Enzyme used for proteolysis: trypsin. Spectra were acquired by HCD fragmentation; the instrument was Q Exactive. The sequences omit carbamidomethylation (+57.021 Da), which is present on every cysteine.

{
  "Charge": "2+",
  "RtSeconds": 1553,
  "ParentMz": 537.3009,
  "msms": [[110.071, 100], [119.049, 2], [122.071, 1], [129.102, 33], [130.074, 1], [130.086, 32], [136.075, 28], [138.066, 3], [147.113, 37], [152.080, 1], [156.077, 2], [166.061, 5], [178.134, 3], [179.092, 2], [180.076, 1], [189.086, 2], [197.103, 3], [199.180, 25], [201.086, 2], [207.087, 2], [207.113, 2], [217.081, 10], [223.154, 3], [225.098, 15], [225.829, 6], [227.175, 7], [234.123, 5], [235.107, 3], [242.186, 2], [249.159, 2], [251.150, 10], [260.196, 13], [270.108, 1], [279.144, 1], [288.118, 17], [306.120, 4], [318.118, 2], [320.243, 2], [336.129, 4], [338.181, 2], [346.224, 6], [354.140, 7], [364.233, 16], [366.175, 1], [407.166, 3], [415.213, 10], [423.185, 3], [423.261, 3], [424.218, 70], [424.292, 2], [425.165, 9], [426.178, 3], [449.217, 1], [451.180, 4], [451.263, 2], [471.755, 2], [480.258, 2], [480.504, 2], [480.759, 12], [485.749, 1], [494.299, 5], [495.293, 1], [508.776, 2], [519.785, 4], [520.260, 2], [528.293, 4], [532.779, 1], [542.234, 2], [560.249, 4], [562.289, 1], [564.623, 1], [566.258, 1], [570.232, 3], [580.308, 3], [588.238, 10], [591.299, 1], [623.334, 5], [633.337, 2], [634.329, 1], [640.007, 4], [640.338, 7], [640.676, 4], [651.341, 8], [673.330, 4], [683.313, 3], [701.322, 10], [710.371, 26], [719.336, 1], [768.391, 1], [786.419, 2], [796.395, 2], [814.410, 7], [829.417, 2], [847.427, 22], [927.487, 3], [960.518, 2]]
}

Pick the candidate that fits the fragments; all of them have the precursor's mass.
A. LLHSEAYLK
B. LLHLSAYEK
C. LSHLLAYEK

Answer: A
Matched b and y ions: 17 for A, 9 for B and 7 for C.

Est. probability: 0.99
Ion assignments: y1+ = 147.113, y2+ = 260.196, y3+ = 423.261, y4+ = 494.299, y5+ = 623.334, y6+ = 710.371, y7+ = 847.427, y7++ = 424.218, y8+ = 960.518, y8++ = 480.759, b2+ = 227.175, b3+ = 364.233, b4+ = 451.263, b5+ = 580.308, b6+ = 651.341, b7+ = 814.410, b8+ = 927.487, y1-H2O+ = 129.102, y1-NH3+ = 130.086, y2-H2O+ = 242.186, y7-H2O+ = 829.417, y7-H2O++ = 415.213, y8-H2O++ = 471.755, b3-H2O+ = 346.224, b6-H2O+ = 633.337, b7-H2O+ = 796.395, a2+ = 199.180, precursor-H2O++ = 528.293, internal SE-CO = 189.086, internal HS-CO = 197.103, internal EA = 201.086, internal HS-H2O = 207.087, internal AY-CO = 207.113, internal SE = 217.081, internal LH-CO = 223.154, internal HS = 225.098, internal AY = 235.107, internal LH = 251.150, internal SEA-H2O = 270.108, internal SEA = 288.118, internal HSE-H2O = 336.129, internal LHS = 338.181, internal HSE = 354.140, internal SEAY = 451.180, immonium H = 110.071, immonium Y = 136.075